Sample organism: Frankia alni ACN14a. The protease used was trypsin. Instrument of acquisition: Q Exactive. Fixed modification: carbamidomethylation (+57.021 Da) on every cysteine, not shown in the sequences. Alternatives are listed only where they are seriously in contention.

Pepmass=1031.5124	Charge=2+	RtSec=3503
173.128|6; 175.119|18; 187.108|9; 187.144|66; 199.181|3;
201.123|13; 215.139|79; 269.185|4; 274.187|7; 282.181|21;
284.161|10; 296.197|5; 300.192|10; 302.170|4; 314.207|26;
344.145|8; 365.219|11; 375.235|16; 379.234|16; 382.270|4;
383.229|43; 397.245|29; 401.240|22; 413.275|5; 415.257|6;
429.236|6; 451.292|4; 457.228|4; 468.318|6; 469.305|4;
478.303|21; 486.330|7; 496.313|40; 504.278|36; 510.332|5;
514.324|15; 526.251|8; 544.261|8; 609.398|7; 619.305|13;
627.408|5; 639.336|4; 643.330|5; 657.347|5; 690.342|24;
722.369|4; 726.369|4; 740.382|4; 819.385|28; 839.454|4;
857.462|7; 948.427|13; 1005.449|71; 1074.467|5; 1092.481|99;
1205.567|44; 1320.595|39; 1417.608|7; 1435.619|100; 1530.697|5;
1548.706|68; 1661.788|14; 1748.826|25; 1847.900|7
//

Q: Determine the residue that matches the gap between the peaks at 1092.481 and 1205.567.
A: The gap equals 113.086 and corresponds to leucine or isoleucine (L/I), which has a residue mass of 113.084.

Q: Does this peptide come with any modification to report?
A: No, none to report.

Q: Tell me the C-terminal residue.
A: Arginine (R).

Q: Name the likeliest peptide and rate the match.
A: {"TIVSLIDDLSGEEADETVR": "almost certain, 99%"}

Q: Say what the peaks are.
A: int(SL-CO) at 173.13, y1+ at 175.12, int(VS) at 187.11, a2+ at 187.14, int(SL) at 201.12, b2+ at 215.14, y2+ at 274.19, int(IVS-H2O) at 282.18, b3-H2O+ at 296.20, int(IVS) at 300.19, b3+ at 314.21, int(IDD) at 344.15, y3+ at 375.24, b4-H2O+ at 383.23, b4+ at 401.24, int(IVSL) at 413.28, int(SLID) at 429.24, int(LIDD) at 457.23, a5+ at 486.33, b5-H2O+ at 496.31, y4+ at 504.28, b5+ at 514.32, b6-H2O+ at 609.40, y5+ at 619.31, b6+ at 627.41, y6+ at 690.34, y7+ at 819.39, b8-H2O+ at 839.45, b8+ at 857.46, y8+ at 948.43, y9+ at 1005.45, y10-H2O+ at 1074.47, y10+ at 1092.48, y11+ at 1205.57, y12+ at 1320.60, y13-H2O+ at 1417.61, y13+ at 1435.62, y14-H2O+ at 1530.70, y14+ at 1548.71, y15+ at 1661.79, y16+ at 1748.83, y17+ at 1847.90

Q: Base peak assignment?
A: Ion y13+ is the peak at m/z 1435.619: the last 13 residues (DDLSGEEADETVR), charge 1+.